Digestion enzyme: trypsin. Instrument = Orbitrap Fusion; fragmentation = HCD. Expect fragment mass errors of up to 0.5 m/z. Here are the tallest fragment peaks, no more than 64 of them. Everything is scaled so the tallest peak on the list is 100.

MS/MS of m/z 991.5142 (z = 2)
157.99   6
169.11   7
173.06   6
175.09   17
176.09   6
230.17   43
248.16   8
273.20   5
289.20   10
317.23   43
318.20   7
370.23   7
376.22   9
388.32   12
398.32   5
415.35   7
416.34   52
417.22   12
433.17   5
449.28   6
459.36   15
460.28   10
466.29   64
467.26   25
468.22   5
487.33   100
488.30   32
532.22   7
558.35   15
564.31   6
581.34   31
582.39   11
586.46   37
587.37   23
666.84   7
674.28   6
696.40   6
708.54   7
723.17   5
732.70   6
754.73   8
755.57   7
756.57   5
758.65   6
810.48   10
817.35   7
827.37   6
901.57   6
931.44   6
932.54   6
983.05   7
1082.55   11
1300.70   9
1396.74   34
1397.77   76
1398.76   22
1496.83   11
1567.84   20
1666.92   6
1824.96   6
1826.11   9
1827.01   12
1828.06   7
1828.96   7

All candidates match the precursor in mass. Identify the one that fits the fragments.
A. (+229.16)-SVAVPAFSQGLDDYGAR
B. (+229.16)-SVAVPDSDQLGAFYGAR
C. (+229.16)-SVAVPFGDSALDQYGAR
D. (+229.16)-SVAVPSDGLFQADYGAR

A, (+229.16)-SVAVPAFSQGLDDYGAR. Matches among the b and y ions: 11 for A, 7 for B, 7 for C and 8 for D.

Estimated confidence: high, 99%
Interpreted peaks: 175.09 -> y1 | 289.20 -> a1 | 317.23 -> b1 | 388.32 -> a2 | 398.32 -> b2-H2O | 416.34 -> b2 | 417.22 -> b2 M+1 | 449.28 -> y4-NH3 | 459.36 -> a3 | 466.29 -> y4 | 467.26 -> y4 M+1 | 487.33 -> b3 | 488.30 -> b3 M+1 | 558.35 -> a4 | 564.31 -> y5-NH3 | 581.34 -> y5 | 582.39 -> y5 M+1 | 586.46 -> b4 | 696.40 -> y6 | 901.57 -> b7 | 1396.74 -> y13